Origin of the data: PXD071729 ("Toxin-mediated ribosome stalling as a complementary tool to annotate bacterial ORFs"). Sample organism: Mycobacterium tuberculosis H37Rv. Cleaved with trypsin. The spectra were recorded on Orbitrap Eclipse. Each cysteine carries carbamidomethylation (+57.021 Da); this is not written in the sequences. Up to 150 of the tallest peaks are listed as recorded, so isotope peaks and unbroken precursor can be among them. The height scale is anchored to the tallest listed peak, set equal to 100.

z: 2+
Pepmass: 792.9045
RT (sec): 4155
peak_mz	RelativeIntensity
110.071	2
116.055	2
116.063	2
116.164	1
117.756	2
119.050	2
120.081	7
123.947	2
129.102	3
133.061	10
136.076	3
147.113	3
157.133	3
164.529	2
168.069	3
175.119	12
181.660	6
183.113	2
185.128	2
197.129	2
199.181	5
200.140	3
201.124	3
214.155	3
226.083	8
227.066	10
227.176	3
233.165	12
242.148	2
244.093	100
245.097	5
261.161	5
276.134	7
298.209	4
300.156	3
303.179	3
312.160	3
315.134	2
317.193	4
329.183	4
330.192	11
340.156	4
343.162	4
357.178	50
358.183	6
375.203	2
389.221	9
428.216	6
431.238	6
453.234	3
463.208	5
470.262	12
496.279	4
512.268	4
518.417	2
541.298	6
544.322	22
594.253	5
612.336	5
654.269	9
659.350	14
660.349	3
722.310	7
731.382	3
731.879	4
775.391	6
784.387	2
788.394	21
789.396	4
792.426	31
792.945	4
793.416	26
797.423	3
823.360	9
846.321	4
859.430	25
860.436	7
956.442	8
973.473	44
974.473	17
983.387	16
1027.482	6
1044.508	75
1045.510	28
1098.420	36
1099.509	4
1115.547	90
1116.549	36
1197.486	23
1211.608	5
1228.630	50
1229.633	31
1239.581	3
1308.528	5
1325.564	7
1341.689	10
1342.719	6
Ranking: {"DQILAANAEDLNAAR": 0.99}
Mods: none | Molecular formula: C65H109N21O25 | Precursor error: +2.6 ppm | Intensity explained: 67% | Bonds covered: 12 of 14 | From protein: Gamma-glutamyl phosphate reductase (proA, P9WHV1) | Organism: Mycobacterium tuberculosis | Precursor neutral mass: 1583.794 Da | Stretches of unproven order: D1-Q2
Peak assignments:
b2: 244.093
y11: 1115.547
y10: 1044.508
y12: 1228.630
b3: 357.178
y9: 973.473
y11 iso1: 1116.549
y12 iso1: 1229.633
y10 iso1: 1045.510
y8: 859.430
y5: 544.322
y7: 788.394
y9 iso1: 974.473
y6: 659.350
y1: 175.119
b4: 470.262
b2-NH3: 227.066
b2-H2O: 226.083
y9-NH3: 956.442
y8 iso1: 860.436
b5: 541.298
b3 iso1: 358.183
y4: 431.238
y10-NH3: 1027.482
b2 iso1: 245.097
y12-NH3: 1211.608
internal IL-CO: 199.181
b6: 612.336
y7 iso1: 789.396
internal DLN: 343.162
a3: 329.183
y3: 317.193
internal LA-CO: 157.133
internal IL: 227.176
b4-NH3: 453.234
y6 iso1: 660.349
b8: 797.423
internal QI-CO: 214.155
precursor-NH3 2+: 784.387
internal QI: 242.148
internal LA: 185.128
Likely interfering peptide: LFQVDCTQMCQR, 2+, precursor 793.35. Ions: b2 261.161, y2 303.179, b3 389.221, y3 463.208, y4 594.253, y5 722.310, y6 823.360, y7 983.387, y8 1098.420, y9 1197.486